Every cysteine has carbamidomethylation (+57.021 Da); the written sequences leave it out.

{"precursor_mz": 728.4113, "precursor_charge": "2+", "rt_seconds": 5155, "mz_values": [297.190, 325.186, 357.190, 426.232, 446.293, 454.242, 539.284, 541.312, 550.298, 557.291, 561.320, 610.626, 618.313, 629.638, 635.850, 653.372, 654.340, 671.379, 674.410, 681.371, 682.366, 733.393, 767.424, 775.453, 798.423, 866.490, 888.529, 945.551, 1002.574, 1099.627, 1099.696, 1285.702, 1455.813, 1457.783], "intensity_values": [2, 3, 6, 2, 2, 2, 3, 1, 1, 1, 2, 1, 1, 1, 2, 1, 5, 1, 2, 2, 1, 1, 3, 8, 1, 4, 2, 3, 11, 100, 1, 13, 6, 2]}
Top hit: LGWPGGITLDLVSK
Match confidence: 99%
Alternatives: n/a
Modified residues: none
Elemental formula: C68H110N16O19
Monoisotopic mass: 1454.8133 Da
Precursor error: -3.6 ppm
Intensity explained: 83%
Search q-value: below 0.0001
Observed mass: 1454.808 Da
Residues whose order the peaks leave open: L1-G2, L11-K14
Matched peaks:
* 446.293 = y4
* 561.320 = y5
* 674.410 = y6
* 775.453 = y7
* 888.529 = y8
* 945.551 = y9
* 1002.574 = y10
* 1099.627 = y11
* 1285.702 = y12
* 357.190 = b3
* 454.242 = b4
* 681.371 = b7
* 541.312 = y11-H2O 2+
* 653.372 = a7
* 1455.813 = precursor
* 325.186 = internal PGGI
* 426.232 = internal PGGIT

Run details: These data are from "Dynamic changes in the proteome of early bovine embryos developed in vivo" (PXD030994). Species of origin: Bos taurus. Protein cleavage by trypsin. The instrument in this experiment was timsTOF Pro.